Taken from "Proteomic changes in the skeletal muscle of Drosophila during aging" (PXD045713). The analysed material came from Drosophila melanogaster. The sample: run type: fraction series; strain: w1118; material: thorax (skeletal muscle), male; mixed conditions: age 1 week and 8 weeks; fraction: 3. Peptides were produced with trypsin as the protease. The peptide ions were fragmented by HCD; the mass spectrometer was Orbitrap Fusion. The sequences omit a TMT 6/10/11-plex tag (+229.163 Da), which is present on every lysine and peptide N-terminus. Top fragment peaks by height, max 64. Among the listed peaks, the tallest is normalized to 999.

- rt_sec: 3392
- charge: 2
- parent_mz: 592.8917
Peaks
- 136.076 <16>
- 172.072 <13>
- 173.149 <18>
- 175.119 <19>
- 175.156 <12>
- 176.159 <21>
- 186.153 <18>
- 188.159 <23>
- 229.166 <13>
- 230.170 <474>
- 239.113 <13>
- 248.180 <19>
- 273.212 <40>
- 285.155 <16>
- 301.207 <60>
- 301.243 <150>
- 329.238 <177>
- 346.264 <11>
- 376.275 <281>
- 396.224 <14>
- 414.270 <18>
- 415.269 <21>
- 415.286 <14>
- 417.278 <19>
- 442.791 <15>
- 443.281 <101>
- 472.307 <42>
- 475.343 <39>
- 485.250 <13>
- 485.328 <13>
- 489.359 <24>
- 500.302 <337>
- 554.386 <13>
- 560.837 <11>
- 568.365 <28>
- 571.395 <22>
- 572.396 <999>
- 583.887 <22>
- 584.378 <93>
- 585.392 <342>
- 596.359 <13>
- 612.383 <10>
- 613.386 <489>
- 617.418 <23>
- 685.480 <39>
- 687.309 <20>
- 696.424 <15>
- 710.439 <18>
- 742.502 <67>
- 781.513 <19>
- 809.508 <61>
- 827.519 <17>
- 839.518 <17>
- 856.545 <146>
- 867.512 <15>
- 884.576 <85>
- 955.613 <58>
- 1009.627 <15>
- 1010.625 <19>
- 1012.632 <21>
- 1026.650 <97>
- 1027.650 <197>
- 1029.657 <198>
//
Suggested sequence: VNGIPVK [secure, 99%]
Monoisotopic mass: 1183.7694 Da
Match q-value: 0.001
From protein: AT13091p (rngo, Q9VXF9)
Species: Drosophila melanogaster
Marked peaks:
y1 +K	376.275
y2 +V	475.343
y3 +P	572.396
y4 +I	685.480
y5 +G	742.502
y6 +N	856.545
b1 +V	329.238
b2 +N	443.281
b3 +G	500.302
b4 +I	613.386
b5 +P	710.439
b6 +V	809.508
y3-H2O	554.386
y6-NH3	839.518
b4-NH3	596.359
a1	301.243
a2	415.286
a3	472.307
a4	585.392
a6	781.513
parent-H2O 2+	583.887
parent-NH3 2+	584.378
internal-NG	172.072
internal-NGI	285.155
tag ion	230.170